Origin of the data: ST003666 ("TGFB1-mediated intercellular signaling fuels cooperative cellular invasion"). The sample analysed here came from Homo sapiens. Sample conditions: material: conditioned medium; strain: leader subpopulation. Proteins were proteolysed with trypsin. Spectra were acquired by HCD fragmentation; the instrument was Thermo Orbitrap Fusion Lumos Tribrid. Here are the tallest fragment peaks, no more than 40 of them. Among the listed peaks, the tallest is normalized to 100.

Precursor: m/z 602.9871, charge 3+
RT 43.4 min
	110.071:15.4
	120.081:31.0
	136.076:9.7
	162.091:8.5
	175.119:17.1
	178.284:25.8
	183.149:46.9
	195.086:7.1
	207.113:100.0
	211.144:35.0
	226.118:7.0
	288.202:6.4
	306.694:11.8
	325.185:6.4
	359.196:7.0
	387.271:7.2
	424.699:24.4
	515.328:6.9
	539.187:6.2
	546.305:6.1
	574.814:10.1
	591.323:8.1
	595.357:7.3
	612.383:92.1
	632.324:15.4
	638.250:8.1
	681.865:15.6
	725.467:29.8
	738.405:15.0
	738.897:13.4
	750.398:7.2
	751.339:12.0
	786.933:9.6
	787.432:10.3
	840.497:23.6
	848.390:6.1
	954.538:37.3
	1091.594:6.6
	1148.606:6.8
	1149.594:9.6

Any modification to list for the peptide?
No, there is none to report.

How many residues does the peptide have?
16 amino acid residues.

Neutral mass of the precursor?
1805.939 Da, obtained as 3 × (m/z − 1.00728).

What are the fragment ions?
ion	m/z
y1	175.119
y2	288.202
y3	387.271
y4	515.328
y5	612.383
y5(2+)	306.694
y6	725.467
y7	840.497
y8	954.538
y9	1091.594
y9(2+)	546.305
y10	1148.606
y10(2+)	574.814
y11(2+)	632.324
y12(2+)	681.865
y13(2+)	738.405
y14(2+)	786.933
y5-NH3	595.357
a2	207.113
int PL-CO	183.149
int GH	195.086
int PL	211.144
int PQ	226.118
int PQV	325.185
H immonium	110.071
F immonium	120.081
y14(2+) M+1	787.432

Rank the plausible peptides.
SFPLVDGHNDLPQVLR
Match probability: 0.99

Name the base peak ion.
m/z 207.113 is a2: the first 2 residues (SF), charge 1+, minus CO.

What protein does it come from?
Dipeptidase 3 (DPEP3, Q9H4B8), residues 90 to 105.

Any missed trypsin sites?
No missed cleavages.

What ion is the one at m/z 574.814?
m/z 574.814, ion y10(2+), the last 10 residues (GHNDLPQVLR), charge 2+.